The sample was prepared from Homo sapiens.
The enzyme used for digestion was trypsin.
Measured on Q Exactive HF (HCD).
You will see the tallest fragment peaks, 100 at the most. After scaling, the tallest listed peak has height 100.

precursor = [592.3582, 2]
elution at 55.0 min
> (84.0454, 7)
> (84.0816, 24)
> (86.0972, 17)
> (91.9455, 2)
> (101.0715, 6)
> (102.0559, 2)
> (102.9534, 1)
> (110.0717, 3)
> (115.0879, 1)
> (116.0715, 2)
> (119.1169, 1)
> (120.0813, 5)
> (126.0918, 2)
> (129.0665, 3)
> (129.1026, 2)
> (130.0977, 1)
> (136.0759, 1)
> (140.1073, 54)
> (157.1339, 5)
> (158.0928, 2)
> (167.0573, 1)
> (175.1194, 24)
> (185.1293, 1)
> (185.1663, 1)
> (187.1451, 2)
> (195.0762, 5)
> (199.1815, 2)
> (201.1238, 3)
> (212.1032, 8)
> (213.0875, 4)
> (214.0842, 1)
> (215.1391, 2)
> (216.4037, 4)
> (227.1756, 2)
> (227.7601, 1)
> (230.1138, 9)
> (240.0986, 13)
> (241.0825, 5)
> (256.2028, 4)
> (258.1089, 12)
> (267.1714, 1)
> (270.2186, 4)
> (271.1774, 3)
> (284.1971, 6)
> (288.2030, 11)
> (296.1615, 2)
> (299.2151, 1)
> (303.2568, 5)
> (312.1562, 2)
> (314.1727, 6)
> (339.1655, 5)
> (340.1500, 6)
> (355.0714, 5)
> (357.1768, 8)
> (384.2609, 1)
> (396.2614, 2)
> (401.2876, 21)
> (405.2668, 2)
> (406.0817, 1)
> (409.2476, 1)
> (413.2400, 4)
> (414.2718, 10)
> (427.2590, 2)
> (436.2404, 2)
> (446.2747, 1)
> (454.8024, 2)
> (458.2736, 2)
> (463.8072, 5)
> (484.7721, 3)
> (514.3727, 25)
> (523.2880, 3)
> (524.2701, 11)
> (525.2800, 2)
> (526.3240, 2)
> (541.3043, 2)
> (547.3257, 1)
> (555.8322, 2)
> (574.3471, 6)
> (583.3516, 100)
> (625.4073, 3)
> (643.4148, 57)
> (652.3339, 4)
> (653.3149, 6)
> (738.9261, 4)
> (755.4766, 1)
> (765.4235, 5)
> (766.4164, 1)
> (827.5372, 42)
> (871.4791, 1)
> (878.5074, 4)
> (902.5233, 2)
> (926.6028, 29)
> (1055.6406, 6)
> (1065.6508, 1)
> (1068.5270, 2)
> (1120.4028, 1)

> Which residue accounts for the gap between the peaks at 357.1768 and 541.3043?
The observed gap, 184.1275, agrees with the residue mass of lysine (K) with propionylation, 184.1212.

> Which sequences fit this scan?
{"QEVK(prop)EILLR": "fairly high, 90%"}

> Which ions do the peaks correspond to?
- 84.0454: immonium E-H2O
- 86.0972: immonium L/I
- 101.0715: a1
- 102.0559: immonium E
- 158.0928: y1-NH3
- 175.1194: y1
- 199.1815: int(IL-CO)
- 227.1756: int(IL)
- 230.1138: a2
- 240.0986: b2-H2O
- 241.0825: b2-NH3
- 256.2028: int(VK(prop)-CO)
- 258.1089: b2
- 271.1774: y2-NH3
- 284.1971: int(VK(prop))
- 288.2030: y2
- 296.1615: int(K(prop)E-H2O)
- 314.1727: int(K(prop)E)
- 339.1655: b3-H2O
- 340.1500: b3-NH3
- 357.1768: b3
- 384.2609: y3-NH3
- 401.2876: y3
- 405.2668: y6-H2O 2+
- 409.2476: int(K(prop)EI-H2O)
- 413.2400: int(EVK(prop))
- 414.2718: y6 2+
- 427.2590: int(K(prop)EI)
- 454.8024: y7-H2O 2+
- 463.8072: y7 2+
- 514.3727: y4
- 523.2880: b4-H2O
- 524.2701: b4-NH3
- 526.3240: int(VK(prop)EI)
- 541.3043: b4
- 583.3516: parent-H2O 2+
- 625.4073: y5-H2O
- 643.4148: y5
- 652.3339: b5-H2O
- 653.3149: b5-NH3
- 827.5372: y6
- 878.5074: b7-H2O
- 926.6028: y7
- 1055.6406: y8

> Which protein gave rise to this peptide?
Ferroptosis suppressor protein 1 (AIFM2, Q9BRQ8), residues 190 to 198.